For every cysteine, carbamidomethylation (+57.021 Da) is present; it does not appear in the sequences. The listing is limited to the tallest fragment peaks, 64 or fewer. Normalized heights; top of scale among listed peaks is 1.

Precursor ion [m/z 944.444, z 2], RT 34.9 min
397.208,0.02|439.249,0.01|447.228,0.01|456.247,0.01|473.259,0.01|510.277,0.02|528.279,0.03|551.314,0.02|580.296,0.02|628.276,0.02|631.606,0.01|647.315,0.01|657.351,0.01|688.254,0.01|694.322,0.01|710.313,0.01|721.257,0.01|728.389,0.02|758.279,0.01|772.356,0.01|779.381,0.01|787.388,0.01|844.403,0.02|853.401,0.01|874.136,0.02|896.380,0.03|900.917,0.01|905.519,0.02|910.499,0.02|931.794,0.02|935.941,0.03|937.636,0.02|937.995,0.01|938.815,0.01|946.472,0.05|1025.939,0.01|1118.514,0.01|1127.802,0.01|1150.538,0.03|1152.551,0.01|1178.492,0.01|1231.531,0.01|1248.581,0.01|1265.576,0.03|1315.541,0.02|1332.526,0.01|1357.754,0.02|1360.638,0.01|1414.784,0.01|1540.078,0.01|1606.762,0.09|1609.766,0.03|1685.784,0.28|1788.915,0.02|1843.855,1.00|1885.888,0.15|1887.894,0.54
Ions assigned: -
Peptide: unassigned
Measured neutral mass: 1886.873 Da

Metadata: Organism(s): Homo sapiens. Digestion was done with trypsin. MS/MS acquired on maXis.